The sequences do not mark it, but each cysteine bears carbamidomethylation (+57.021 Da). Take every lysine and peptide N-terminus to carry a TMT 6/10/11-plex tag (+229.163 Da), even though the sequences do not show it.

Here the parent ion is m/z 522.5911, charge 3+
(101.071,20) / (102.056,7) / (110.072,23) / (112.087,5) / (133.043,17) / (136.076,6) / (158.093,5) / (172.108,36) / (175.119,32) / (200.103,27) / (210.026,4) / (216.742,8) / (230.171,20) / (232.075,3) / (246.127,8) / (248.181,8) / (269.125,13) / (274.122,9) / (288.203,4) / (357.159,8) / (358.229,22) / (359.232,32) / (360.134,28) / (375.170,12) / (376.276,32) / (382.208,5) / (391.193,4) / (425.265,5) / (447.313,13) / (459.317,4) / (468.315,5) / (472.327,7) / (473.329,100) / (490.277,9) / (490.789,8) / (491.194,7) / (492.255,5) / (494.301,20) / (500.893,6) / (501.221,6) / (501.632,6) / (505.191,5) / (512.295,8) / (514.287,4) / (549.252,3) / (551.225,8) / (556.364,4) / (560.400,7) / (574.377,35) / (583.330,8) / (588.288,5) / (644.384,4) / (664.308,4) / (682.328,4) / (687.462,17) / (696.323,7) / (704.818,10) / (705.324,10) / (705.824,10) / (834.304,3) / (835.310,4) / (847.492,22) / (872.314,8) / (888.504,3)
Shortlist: {"VRPCCLCSER": 0.90}
Formula: C59[13C]4H109N20[15N]O19S3
Theoretical neutral mass: 1564.7475 Da
Matched intensity: 15%
From protein: Zinc finger CCHC domain-containing protein 7 (Zcchc7, B1WC15)
Organism: Rattus norvegicus
Stretches of unproven order: V1-C5, S8-E9
Peak annotations: 175.12 is y1; 391.19 is y3; 551.23 is y4; 664.31 is y5; 588.29 is b7^2; 696.32 is b9^2; 158.09 is y1-17; 468.32 is b2-17; 102.06 is imm(E); 112.09 is imm(R-17); 133.04 is imm(C(cam)); 230.17 is whole tag

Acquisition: Sample from Rattus norvegicus. Sample conditions: material: adenohypophysis; multiplexed conditions: negative control and GnRH (gonadorelin) treated. Protease: trypsin. MS2 spectra: HCD, acquired on Q Exactive HF.